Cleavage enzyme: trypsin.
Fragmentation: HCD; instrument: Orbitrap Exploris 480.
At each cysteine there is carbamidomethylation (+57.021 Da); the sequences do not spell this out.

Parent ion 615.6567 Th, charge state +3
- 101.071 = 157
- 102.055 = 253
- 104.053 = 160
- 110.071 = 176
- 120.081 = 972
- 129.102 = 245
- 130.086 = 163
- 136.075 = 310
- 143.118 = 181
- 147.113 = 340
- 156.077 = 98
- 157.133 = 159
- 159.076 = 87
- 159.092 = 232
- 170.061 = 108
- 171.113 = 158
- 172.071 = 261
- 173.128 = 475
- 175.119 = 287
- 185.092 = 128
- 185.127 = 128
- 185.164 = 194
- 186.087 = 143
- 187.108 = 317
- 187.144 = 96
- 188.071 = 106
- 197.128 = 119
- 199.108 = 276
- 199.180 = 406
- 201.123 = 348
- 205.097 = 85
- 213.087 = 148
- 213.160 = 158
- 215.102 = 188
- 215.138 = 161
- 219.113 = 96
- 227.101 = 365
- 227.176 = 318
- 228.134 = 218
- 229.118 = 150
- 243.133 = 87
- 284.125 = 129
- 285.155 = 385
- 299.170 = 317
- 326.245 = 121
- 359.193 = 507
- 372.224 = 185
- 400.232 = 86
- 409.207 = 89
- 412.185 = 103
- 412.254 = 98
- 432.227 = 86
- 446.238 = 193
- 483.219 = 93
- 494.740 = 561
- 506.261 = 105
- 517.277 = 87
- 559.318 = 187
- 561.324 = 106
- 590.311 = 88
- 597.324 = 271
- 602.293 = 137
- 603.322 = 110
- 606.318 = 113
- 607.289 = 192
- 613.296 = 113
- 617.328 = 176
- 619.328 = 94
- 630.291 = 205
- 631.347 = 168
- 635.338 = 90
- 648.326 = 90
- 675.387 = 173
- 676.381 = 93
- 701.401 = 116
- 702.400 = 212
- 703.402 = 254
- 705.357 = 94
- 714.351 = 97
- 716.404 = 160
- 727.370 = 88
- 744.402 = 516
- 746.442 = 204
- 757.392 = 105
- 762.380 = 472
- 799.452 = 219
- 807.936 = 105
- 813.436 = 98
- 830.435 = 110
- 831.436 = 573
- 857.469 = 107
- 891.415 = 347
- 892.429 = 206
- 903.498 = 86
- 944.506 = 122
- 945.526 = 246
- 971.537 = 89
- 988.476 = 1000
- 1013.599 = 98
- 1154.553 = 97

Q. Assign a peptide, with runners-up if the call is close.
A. {"VQAIAGGFLPEGGAAFPDK": "99%"}

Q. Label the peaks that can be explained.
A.
y_1	147.113
y_3	359.193
y_4	506.261
y_6	648.326
y_7	705.357
y_8	762.380
y_9	891.415
y_10	988.476
y_10++	494.740
b_2	228.134
b_3	299.170
b_4	412.254
b_8	744.402
y_1-H2O	129.102
y_1-NH3	130.086
b_8-NH3	727.370
a_8	716.404
internal AGG	186.087
internal PEG	284.125
internal PEGGA	412.185
internal PEGGAA	483.219
Imm-Q	101.071
Imm-E	102.055
Imm-F	120.081
Probably co-isolated: GNLLEAAIEAAR/2 at m/z 614.34, with b_2 172.071, y_1 175.119, b_3 285.155, y_4 446.238, y_5 559.318, y_8 830.435